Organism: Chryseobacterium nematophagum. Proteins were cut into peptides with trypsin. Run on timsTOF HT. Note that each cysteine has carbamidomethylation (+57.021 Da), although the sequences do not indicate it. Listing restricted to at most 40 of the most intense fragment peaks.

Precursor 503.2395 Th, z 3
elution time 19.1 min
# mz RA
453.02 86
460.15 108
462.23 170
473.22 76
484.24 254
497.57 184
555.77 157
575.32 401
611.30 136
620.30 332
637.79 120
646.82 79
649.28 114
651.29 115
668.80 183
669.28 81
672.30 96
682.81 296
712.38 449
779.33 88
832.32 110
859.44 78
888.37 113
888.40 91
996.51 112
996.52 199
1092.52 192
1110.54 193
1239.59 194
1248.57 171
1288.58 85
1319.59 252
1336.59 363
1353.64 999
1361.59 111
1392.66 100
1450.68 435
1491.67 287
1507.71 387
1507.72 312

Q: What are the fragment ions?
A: {"y5": 462.23, "y6 +I": 575.32, "y7 +H": 712.38, "y8 +F": 859.44, "y9 +H": 996.51, "y10 +N": 1110.54, "y10++": 555.77, "y11 +E": 1239.59, "y11++": 620.30, "y12 +N": 1353.64, "y13 +P": 1450.68, "y13+++": 484.24, "b6": 649.28, "b12++": 637.79, "b13 +S": 1361.59, "y10-H2O": 1092.52, "y11-H2O++": 611.30, "y12-NH3": 1336.59, "y12-NH3++": 668.80, "b13-H2O++": 672.30, "precursor-NH3+++": 497.57, "precursor": 1507.71}

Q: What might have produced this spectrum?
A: GPNENHFHINGGSK
Confidence: 0.99